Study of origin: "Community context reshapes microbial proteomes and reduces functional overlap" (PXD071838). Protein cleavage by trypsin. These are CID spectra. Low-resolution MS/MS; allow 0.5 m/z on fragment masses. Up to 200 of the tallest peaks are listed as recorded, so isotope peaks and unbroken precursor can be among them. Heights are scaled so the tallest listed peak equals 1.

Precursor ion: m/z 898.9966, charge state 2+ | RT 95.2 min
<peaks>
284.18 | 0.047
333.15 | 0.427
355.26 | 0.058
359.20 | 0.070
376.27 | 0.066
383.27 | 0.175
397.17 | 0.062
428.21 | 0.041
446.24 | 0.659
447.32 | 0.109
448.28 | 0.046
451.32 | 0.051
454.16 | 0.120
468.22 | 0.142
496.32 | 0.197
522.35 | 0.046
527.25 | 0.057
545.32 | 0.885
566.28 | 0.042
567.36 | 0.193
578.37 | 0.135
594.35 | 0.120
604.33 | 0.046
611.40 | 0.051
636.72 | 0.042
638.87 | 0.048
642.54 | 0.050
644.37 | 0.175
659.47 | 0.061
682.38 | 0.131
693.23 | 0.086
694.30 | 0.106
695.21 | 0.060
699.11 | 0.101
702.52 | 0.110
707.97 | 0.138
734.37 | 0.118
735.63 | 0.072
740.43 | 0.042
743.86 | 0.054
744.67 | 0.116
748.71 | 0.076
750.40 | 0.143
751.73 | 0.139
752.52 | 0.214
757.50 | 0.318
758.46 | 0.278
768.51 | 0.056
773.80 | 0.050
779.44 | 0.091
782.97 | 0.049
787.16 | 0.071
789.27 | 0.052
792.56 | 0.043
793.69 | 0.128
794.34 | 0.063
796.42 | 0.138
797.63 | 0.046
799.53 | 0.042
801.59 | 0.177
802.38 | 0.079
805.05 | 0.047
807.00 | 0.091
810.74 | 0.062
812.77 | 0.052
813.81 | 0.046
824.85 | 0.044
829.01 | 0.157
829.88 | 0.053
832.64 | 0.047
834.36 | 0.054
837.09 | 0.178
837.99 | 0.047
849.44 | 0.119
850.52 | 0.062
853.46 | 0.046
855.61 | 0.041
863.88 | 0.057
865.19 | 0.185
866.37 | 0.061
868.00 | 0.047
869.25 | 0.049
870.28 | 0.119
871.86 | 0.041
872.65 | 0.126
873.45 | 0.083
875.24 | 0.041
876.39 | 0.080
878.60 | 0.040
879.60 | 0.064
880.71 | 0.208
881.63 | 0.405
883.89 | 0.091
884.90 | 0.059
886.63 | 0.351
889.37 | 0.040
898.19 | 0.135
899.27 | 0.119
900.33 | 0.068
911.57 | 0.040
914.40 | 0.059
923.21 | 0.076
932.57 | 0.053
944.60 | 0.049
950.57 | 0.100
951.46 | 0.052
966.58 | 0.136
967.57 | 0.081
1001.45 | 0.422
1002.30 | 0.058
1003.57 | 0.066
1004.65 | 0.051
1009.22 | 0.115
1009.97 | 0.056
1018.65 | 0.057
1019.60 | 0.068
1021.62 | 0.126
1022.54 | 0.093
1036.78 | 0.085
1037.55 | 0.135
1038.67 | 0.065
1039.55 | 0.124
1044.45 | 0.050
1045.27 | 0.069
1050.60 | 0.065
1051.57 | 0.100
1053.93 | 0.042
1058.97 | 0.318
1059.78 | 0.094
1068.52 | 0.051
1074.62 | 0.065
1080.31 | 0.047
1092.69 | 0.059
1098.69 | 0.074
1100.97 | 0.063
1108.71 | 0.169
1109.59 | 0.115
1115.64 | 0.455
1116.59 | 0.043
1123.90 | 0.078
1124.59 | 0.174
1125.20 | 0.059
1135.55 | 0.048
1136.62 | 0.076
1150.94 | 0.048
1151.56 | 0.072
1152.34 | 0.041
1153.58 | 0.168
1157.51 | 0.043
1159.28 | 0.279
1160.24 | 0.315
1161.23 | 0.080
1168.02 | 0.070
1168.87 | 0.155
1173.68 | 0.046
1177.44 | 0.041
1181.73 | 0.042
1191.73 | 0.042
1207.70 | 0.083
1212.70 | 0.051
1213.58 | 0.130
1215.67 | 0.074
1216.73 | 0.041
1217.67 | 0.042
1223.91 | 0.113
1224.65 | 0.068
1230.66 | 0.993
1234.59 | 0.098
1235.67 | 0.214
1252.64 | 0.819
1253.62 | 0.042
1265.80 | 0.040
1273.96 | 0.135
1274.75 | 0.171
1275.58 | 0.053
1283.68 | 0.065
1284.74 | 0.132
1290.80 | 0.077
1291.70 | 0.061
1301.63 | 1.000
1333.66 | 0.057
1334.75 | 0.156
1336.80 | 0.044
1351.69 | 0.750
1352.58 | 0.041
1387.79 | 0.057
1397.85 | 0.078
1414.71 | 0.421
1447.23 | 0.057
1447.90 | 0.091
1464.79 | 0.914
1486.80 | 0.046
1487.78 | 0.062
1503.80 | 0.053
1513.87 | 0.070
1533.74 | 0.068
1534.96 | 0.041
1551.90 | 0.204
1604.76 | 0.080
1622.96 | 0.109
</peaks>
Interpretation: ALVVLADNDQNVVLSAR (0.99)
Modifications: none
Calculated monoisotopic mass: 1795.9792 Da
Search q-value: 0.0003
Protein match: Large ribosomal subunit protein uL4 (rplD, A0A1M5ZRQ2)
Taxon: Butyrivibrio fibrisolvens
Peak labels: b(3) at 284.18, y(3) at 333.15, a(4) at 355.26, b(4) at 383.27, y(4)-H2O at 428.21, y(4) at 446.24, y(4) iso1 at 447.32, b(5) at 496.32, y(5) at 545.32, b(6) at 567.36, y(6) at 644.37, b(7) at 682.38, y(13)++ at 707.97, y(7)-H2O at 740.43, y(14)++ at 757.50, y(7) at 758.46, b(8)-NH3 at 779.44, b(8) at 796.42, y(15)++ at 807.00, y(8) at 886.63, b(9) at 911.57, y(9) at 1001.45, y(9) iso1 at 1002.30, b(10) at 1039.55, y(10) at 1115.64, y(10) iso1 at 1116.59, b(11)-H2O at 1135.55, b(11)-NH3 at 1136.62, b(11) at 1153.58, y(11)-NH3 at 1213.58, y(11) at 1230.66, b(12)-H2O at 1234.59, b(12)-NH3 at 1235.67, b(12) at 1252.64, b(12) iso1 at 1253.62, y(12)-H2O at 1283.68, y(12) at 1301.63, b(13)-H2O at 1333.66, b(13)-NH3 at 1334.75, b(13) at 1351.69, b(13) iso1 at 1352.58, y(13) at 1414.71, b(14) at 1464.79, y(14) at 1513.87, b(15) at 1551.90, b(16)-H2O at 1604.76, b(16) at 1622.96